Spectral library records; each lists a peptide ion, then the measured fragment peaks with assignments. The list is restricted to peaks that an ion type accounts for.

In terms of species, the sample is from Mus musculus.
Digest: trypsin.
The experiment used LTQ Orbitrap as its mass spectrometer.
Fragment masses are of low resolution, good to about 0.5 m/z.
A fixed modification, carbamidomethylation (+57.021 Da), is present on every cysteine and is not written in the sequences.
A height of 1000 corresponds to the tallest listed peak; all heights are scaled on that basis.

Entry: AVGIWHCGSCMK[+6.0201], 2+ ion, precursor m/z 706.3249
m/z 228.0 (I 89) <b3>
m/z 536.4 (I 485) <y8 2+>
m/z 588.2 (I 230) <y5>
m/z 593.0 (I 196) <y9 2+>
m/z 621.1 (I 1000) <y10 2+>
m/z 664.2 (I 238) <b6>
m/z 697.2 (I 299) <precursor-H2O 2+>
m/z 748.2 (I 584) <y6>
m/z 749.1 (I 90) <y6 13C>
m/z 885.3 (I 571) <y7>
m/z 1053.3 (I 76) <y8-H2O>
m/z 1071.4 (I 785) <y8>
m/z 1072.4 (I 425) <y8 13C>
m/z 1259.4 (I 139) <b11>
m/z 1260.2 (I 79) <b11 13C>
Match confidence: 99%

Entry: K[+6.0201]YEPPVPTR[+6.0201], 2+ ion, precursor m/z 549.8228
m/z 280.2 (I 21) <b2-H2O>
m/z 281.3 (I 24) <b2-NH3>
m/z 298.3 (I 61) <b2>
m/z 336.7 (I 67) <y6 2+>
m/z 379.2 (I 63) <y3>
m/z 409.1 (I 141) <b3-H2O>
m/z 427.3 (I 124) <b3>
m/z 428.3 (I 23) <b3 13C>
m/z 541.1 (I 280) <precursor-H2O 2+>
m/z 575.3 (I 52) <y5>
m/z 672.3 (I 1000) <y6>
m/z 673.4 (I 199) <y6 13C>
m/z 720.4 (I 37) <b6>
m/z 801.4 (I 255) <y7>
m/z 802.5 (I 54) <y7 13C>
m/z 964.3 (I 405) <y8>
m/z 965.5 (I 166) <y8 13C>
Match confidence: 99%

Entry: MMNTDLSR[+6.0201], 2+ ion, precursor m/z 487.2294
m/z 235.1 (I 143) <a2>
m/z 263.0 (I 200) <b2>
m/z 268.2 (I 42) <y2>
m/z 377.2 (I 35) <b3>
m/z 381.2 (I 79) <y3>
m/z 421.7 (I 32) <y7 2+>
m/z 478.3 (I 566) <precursor-H2O 2+>
m/z 496.3 (I 44) <y4>
m/z 580.2 (I 40) <y5-NH3>
m/z 581.3 (I 18) <y5-NH3 13C>
m/z 593.2 (I 44) <b5>
m/z 597.3 (I 112) <y5>
m/z 711.3 (I 1000) <y6>
m/z 712.3 (I 18) <y6 13C>
m/z 842.5 (I 119) <y7>
Match confidence: 99%

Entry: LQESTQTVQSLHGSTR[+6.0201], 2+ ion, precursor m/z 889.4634
m/z 426.1 (I 861) <y4>
m/z 563.4 (I 1000) <y5>
m/z 610.2 (I 140) <y11 2+>
m/z 676.4 (I 306) <y6>
m/z 704.3 (I 122) <y13 2+>
m/z 763.4 (I 843) <y7>
m/z 764.4 (I 121) <y7 13C>
m/z 769.4 (I 412) <y14 2+>
m/z 771.2 (I 169) <b7-NH3>
m/z 880.5 (I 429) <precursor-H2O 2+>
m/z 990.3 (I 859) <y9>
m/z 997.4 (I 112) <b9-H2O>
m/z 1091.4 (I 901) <y10>
m/z 1219.6 (I 320) <y11>
m/z 1320.6 (I 349) <y12>
Match confidence: 99%

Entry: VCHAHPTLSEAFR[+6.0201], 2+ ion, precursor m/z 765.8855
m/z 328.1 (I 54) <y2>
m/z 369.1 (I 18) <a3>
m/z 397.2 (I 120) <b3>
m/z 398.3 (I 18) <b3 13C>
m/z 399.2 (I 35) <y3>
m/z 468.1 (I 88) <b4>
m/z 523.2 (I 47) <y9-H2O 2+>
m/z 532.3 (I 38) <y9 2+>
m/z 577.2 (I 141) <a5>
m/z 605.2 (I 286) <b5>
m/z 606.2 (I 55) <b5 13C>
m/z 615.2 (I 45) <y5>
m/z 636.5 (I 267) <y11 2+>
m/z 716.4 (I 80) <y12 2+>
m/z 728.2 (I 27) <y6>
m/z 757.0 (I 71) <precursor-H2O 2+>
m/z 829.3 (I 37) <y7>
m/z 926.4 (I 1000) <y8>
m/z 927.4 (I 204) <y8 13C>
m/z 1063.4 (I 440) <y9>
m/z 1064.4 (I 122) <y9 13C>
m/z 1132.3 (I 40) <b10>
m/z 1134.4 (I 171) <y10>
m/z 1135.6 (I 41) <y10 13C>
m/z 1203.4 (I 13) <b11>
m/z 1271.5 (I 40) <y11>
m/z 1272.6 (I 23) <y11 13C>
m/z 1350.5 (I 22) <b12>
Match confidence: 99%